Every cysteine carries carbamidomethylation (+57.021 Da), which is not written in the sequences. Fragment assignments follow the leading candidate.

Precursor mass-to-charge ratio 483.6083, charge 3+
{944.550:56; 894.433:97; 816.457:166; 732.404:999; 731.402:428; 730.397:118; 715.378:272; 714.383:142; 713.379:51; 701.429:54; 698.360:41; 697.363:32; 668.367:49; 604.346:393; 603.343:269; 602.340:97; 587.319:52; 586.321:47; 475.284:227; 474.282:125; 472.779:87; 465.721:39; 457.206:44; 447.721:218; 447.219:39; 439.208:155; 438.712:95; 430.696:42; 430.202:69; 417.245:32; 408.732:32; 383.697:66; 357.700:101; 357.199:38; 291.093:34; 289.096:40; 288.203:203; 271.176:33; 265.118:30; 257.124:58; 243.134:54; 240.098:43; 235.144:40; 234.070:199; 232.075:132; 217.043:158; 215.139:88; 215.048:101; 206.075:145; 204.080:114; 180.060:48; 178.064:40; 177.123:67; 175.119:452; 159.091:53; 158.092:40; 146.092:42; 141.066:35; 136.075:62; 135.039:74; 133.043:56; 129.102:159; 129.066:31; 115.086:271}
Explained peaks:
ion	m/z
y1 +R	175.119
y2 +I	288.203
y3 +E	417.245
y6 +GKV	701.429
y7 +D	816.457
y7(2+)	408.732
y8 +K	944.550
y8(2+)	472.779
y11(2+) +EYV	668.367
b2 +IE	243.134
y1-NH3	158.092
y2-NH3	271.176
a2	215.139
immonium Y	136.075
Peptide: IEYVKDGKVEIR [0.99]
Mods: none
Elemental formula: C65H109N17O20
Theoretical neutral mass: 1447.8035 Da
Share of listed intensity explained: 18%
Backbone bonds with an ion: 8 of 11
Observed mass: 1447.803 Da
Order not shown by the fragments: Y3-V4, G7-V9

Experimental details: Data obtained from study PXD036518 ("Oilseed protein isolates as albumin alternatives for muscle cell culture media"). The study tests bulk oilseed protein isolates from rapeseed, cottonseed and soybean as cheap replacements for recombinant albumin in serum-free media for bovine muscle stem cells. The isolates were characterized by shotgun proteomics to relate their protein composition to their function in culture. Conditions of this sample: organism: Brassica napus; material: rapeseed protein isolate; extract: alkaline extraction, acid precipitation, soluble at pH 7.2, ultrafiltration 3 kDa. Protease used: trypsin. Instrument = Orbitrap Exploris 480; fragmentation = HCD.